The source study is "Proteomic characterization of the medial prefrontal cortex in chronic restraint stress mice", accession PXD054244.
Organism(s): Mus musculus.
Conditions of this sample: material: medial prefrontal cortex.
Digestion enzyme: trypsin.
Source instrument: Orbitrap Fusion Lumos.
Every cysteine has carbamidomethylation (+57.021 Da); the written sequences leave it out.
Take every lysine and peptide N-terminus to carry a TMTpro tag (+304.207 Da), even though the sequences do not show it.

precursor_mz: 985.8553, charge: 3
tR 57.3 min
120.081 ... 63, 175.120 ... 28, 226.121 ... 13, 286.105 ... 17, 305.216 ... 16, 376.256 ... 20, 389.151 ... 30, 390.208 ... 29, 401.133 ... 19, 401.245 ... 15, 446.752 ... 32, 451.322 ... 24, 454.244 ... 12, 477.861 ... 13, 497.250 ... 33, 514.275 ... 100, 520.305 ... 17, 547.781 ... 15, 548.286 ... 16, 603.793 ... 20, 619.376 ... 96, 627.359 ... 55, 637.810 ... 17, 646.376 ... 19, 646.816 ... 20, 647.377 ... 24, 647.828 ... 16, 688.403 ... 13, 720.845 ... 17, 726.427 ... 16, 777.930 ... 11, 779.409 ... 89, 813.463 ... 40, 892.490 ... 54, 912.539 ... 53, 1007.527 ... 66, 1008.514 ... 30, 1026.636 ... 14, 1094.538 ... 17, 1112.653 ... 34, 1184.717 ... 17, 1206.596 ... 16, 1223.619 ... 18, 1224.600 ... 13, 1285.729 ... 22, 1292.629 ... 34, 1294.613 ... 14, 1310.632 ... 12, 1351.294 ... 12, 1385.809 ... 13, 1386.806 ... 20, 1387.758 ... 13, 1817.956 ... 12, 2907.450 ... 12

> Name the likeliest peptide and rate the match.
ASGVCIDSESFLTTASIVSVLPQNR
Confidence in the match: 0.99

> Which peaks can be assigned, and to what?
120.081 = imm. F, 175.120 = y1, 226.121 = int(PQ), 305.216 = cleaved tag, 376.256 = b1, 389.151 = int(CID), 497.250 = y4-NH3, 514.275 = y4, 520.305 = b3, 619.376 = b4, 627.359 = y5, 726.427 = y6, 779.409 = b5, 813.463 = y7, 892.490 = b6, 912.539 = y8, 1007.527 = b7, 1094.538 = b8, 1112.653 = y10, 1223.619 = b9, 1292.629 = b10-H2O, 1310.632 = b10, 1385.809 = y13, 1386.806 = y13 M+1

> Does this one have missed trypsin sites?
Zero missed sites.